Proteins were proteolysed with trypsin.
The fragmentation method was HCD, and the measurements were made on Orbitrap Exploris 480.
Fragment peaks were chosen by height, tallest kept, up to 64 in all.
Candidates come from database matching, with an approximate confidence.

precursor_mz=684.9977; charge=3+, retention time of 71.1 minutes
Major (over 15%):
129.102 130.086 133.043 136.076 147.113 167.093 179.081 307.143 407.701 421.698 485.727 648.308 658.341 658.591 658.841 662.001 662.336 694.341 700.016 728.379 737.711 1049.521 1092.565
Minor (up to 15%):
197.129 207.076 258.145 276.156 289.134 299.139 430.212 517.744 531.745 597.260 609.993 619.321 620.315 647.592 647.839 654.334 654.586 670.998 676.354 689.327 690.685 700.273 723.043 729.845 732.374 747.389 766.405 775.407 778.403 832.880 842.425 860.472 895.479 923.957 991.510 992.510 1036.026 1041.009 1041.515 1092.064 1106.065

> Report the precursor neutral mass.
(m/z − 1.00728) × 3 = 2051.971 Da.

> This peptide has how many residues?
Length: 17 residues.

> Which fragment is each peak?
129.102,y1-H2O
130.086,y1-NH3
136.076,Imm-Y
147.113,y1
179.081,a1
207.076,b1
258.145,y2-H2O
276.156,y2
531.745,b8++
597.260,b9++
658.341,y6-H2O
676.354,y6
689.327,b11++
747.389,y7
778.403,y14++
832.880,b14++
842.425,y15++
860.472,y8
923.957,y16++
991.510,y9

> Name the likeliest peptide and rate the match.
[Carbamyl]-YYQAERAHMLASEAIEK [85%]; else something unlisted [15%]